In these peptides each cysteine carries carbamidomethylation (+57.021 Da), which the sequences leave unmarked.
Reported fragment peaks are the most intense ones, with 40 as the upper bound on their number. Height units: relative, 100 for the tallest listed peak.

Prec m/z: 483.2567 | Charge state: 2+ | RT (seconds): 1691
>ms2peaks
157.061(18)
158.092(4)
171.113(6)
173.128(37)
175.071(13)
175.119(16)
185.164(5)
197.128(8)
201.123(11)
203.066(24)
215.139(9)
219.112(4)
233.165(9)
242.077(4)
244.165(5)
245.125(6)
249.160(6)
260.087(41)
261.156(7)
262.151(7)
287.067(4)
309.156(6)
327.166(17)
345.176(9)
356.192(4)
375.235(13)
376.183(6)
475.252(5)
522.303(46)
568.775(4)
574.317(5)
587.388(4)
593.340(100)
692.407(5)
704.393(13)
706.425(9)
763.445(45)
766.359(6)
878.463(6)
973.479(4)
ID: SDGLAFLSR, probability 0.99
PTMs: none
Molecular formula: C42H68N12O14
Mass error: +1.1 ppm
Intensity explained: 70%
Precursor neutral mass: 964.499 Da
Ions assigned:
  158.092 y1-NH3
  171.113 GL internal
  173.128 LS-CO internal
  175.071 a2
  175.119 y1
  201.123 LS internal
  203.066 b2
  219.112 AF internal
  242.077 b3-H2O
  245.125 y2-NH3
  260.087 b3
  262.151 y2
  375.235 y3
  522.303 y4
  593.340 y5
  706.425 y6
  763.445 y7

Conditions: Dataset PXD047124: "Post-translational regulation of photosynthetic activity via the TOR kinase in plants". The sample material stems from Nicotiana benthamiana. The enzyme used for digestion was trypsin. Acquired on Q Exactive with HCD.